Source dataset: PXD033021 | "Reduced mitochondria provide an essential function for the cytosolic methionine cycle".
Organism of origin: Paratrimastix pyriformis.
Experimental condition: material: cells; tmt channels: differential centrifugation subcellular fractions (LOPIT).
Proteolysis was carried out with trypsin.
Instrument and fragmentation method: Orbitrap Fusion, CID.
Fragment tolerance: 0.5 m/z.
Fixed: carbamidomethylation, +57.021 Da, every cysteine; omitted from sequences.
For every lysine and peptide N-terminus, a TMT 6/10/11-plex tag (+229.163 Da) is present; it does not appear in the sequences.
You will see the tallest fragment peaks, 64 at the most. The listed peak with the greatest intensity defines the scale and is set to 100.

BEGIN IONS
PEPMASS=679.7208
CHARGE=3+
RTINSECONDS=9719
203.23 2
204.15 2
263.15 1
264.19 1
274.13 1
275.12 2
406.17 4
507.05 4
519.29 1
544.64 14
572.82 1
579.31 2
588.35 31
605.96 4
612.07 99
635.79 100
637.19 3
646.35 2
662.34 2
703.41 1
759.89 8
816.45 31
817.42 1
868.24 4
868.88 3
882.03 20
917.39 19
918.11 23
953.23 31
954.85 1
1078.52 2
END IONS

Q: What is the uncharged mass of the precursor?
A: 2036.141 Da, obtained as 3 × (m/z − 1.00728).

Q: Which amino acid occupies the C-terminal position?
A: Residue: asparagine (N).

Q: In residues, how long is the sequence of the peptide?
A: Its length is 14 residues.

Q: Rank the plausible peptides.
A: VDKETLFNLIMAAN (0.99)

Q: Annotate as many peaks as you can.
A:
406.17  y4
637.19  b7-H2O²⁺
646.35  b7²⁺
759.89  b9²⁺
816.45  b10²⁺
882.03  b11²⁺
917.39  b12²⁺
953.23  b13²⁺

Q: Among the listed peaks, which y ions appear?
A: y4.

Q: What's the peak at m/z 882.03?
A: m/z 882.03 corresponds to b11²⁺, i.e. the first 11 residues (VDKETLFNLIM), charge 2+.

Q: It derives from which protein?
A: WSKP1 protein (PAPYR_6007, A0ABQ8UGE2), residues 100 to 113.

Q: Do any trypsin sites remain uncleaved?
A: The enzyme failed to cut after K3, giving a count of 1.